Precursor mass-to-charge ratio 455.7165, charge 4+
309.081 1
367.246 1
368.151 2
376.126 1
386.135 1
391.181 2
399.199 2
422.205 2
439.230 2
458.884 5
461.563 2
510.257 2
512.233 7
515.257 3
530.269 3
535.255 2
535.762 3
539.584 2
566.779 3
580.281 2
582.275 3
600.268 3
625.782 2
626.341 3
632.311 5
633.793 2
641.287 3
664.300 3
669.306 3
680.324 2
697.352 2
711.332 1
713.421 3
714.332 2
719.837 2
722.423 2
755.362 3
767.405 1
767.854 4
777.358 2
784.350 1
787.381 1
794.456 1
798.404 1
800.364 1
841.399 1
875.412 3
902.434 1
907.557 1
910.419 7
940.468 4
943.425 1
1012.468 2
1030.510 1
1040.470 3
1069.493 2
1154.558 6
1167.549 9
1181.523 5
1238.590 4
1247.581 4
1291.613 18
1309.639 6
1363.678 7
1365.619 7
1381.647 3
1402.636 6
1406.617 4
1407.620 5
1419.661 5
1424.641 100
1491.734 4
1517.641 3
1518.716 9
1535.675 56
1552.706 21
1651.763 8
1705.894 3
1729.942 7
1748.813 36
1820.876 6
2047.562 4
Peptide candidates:
  APVQPEEERRPYPHD [very strong, 99%]
Mods: none
Chemical formula: C79H118N24O26
Calculated mass: 1818.8649 Da
Precursor mass error: -15.4 ppm
Matched intensity: 56%
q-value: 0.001
From protein: Microtubule-associated protein 2 (Map2, P15146)
Residues: 1320-1334
Taxon: Rattus norvegicus
What each peak is: 368.151 [y3], 535.255 [y8++], 641.287 [int. PEEER], 664.300 [y10++], 680.324 [int. PVQPEE], 767.854 [y12-H2O++], 784.350 [y6], 910.419 [parent++], 940.468 [y7], 1069.493 [y8], 1181.523 [y9-NH3], 1406.617 [y11-H2O], 1407.620 [y11-NH3], 1424.641 [y11], 1535.675 [y12-NH3], 1552.706 [y12], 1651.763 [y13], 1748.813 [y14]

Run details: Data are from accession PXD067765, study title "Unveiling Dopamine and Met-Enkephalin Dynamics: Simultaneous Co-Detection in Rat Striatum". Taxon: Rattus norvegicus. Sample conditions: material: striatal slice releasate; extract: C18 microbead capture. Sample preparation did not include digestion with a protease. Spectra from timsTOF Pro 2.